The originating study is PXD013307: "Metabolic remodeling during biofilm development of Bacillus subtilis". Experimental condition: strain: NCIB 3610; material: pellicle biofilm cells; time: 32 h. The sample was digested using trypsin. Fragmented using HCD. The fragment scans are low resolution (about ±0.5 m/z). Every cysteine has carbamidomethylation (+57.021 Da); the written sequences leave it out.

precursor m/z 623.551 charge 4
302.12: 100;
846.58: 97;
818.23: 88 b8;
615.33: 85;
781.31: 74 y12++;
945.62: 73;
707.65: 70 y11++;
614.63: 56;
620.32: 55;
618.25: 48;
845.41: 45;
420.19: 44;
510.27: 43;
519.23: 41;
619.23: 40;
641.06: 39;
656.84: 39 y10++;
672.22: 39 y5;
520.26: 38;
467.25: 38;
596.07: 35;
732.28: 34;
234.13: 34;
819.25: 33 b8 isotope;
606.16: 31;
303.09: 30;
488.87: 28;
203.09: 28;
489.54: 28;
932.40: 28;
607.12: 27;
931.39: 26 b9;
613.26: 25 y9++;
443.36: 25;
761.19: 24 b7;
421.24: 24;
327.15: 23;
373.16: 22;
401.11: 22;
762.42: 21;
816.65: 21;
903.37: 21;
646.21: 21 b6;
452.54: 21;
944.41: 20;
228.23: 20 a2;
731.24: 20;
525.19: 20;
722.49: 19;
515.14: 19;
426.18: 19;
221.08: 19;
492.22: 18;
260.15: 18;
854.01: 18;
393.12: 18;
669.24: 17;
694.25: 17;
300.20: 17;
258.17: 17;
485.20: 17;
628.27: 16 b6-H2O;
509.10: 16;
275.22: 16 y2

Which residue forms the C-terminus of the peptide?
That is lysine (K).

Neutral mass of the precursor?
It comes to 2490.175 Da, via (m/z − 1.00728) × 4.

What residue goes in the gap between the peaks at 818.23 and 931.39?
Spacing 113.16 -> leucine or isoleucine (L/I), residue mass 113.08.

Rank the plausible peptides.
  VREFGGDGLFTSWTHEPNWQK (confidence 0.99)